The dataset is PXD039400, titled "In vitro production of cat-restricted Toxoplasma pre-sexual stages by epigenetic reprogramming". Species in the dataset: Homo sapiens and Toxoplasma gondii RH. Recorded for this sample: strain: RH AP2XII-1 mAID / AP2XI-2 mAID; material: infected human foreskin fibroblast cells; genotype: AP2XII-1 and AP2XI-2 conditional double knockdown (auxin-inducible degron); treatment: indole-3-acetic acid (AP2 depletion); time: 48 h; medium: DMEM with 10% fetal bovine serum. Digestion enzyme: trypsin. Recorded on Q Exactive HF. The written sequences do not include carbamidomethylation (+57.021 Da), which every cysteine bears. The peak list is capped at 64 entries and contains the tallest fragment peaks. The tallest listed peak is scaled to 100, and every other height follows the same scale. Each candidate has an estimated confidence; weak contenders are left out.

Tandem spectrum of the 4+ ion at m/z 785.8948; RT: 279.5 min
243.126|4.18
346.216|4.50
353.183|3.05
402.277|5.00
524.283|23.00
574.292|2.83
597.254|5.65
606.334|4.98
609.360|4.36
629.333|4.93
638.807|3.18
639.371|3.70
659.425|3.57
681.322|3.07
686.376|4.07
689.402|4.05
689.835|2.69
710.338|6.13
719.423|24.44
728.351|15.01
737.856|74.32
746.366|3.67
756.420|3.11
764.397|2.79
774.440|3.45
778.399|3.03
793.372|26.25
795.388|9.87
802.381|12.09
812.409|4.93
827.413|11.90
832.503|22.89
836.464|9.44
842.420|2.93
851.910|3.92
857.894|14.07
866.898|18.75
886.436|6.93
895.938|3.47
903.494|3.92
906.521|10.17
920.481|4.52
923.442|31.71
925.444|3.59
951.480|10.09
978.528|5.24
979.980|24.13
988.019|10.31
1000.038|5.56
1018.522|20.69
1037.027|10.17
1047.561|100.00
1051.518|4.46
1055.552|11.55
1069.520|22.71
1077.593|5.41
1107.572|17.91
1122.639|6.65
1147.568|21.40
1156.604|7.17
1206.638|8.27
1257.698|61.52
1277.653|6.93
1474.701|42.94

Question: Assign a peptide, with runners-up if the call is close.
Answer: {"EQLEDLVNQLLLEEPTEEDEDEKKVR": "99%"}

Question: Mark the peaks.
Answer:
  353.183 b3-H2O
  402.277 y3
  574.292 y9^2
  597.254 b5-H2O
  638.807 y10^2
  659.425 y5
  710.338 b6-H2O
  728.351 b6
  737.856 y12^2
  774.440 y6
  793.372 y13-H2O^2
  802.381 y13^2
  827.413 b7
  857.894 y14-H2O^2
  866.898 y14^2
  903.494 y7
  923.442 y15^2
  979.980 y16^2
  1018.522 y8
  1051.518 b9-H2O
  1069.520 b9
  1147.568 y9
  1277.653 b11-H2O
  1474.701 y12
Looks chimeric with: AGLLHNILPSQSTDLHHSVGTELLSLVYK, 4+, precursor 786.43. Ions: b6 606.334, y5 609.360, b7 719.423, b8 832.503, y10 1122.639